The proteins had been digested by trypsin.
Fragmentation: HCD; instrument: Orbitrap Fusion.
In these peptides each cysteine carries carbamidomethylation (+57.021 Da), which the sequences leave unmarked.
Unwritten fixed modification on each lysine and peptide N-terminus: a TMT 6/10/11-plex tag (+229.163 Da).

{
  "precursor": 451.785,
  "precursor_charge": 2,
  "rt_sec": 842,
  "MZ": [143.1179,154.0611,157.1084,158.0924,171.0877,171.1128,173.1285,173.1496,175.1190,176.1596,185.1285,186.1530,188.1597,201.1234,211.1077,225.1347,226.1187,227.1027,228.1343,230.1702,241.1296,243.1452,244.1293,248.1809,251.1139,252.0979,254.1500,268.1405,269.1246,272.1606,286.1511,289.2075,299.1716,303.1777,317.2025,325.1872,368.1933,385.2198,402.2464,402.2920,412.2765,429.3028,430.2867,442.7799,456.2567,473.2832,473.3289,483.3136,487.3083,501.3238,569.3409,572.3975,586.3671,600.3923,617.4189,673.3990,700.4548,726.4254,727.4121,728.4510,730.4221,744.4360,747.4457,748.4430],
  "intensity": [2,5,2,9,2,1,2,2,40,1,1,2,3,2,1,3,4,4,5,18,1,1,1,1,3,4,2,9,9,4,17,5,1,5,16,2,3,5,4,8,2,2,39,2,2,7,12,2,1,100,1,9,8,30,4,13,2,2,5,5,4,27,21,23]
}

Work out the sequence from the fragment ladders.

The precursor is at m/z 451.785, its charge is 2+, and its neutral mass is 901.555 Da.

Take water plus a proton (19.018) as the start and read the y series from the C-terminus:
y1 175.1190: +156.1012 = R
y 303.1777: +128.0587 = maybe Q, or A + G; order not shown
y 402.2464: +99.0687 = V
y 473.2832: +71.0368 = A
y 586.3671: +113.0839 = L/I
What is left from the last y ion to MH+: 316.20 = S with the terminal +229.16

From the N-terminus, the b series, with one proton (1.007) as its origin:
b1 317.2025: +316.1952 = S with the terminal +229.16
b2 430.2867: +113.0842 = L/I
b3 501.3238: +71.0371 = A
b4 600.3923: +99.0685 = V
b 728.4510: +128.0587 = maybe Q, or A + G; order not shown
Whole peptide (MH+, less water) minus the last b ion: 156.10 = R

Partial sequence: SLAV[128.0587 Da]R. Any L could be I.

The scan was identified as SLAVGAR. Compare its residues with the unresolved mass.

- GA: calculated 128.059, observed 128.0587
Calculated mass 901.555 Da; observed 901.555 Da.

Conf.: fairly high, 95%
Labelled peaks: y1 (175.1190), y3 (303.1777), y4 (402.2464), y5 (473.2832), y6 (586.3671), b1 (317.2025), b2 (430.2867), b3 (501.3238), b4 (600.3923), b6 (728.4510), y1-H2O (157.1084), y1-NH3 (158.0924), y3-NH3 (286.1511), y4-NH3 (385.2198), y5-NH3 (456.2567), y6-NH3 (569.3409), b2-H2O (412.2765), b3-H2O (483.3136), a1 (289.2075), a2 (402.2920), a3 (473.3289), a4 (572.3975), a6 (700.4548), prec-H2O++ (442.7799), internal AV-CO (143.1179), internal AV (171.1128), internal LA (185.1285), internal AVG (228.1343), internal AVGA (299.1716), cleaved tag (230.1702)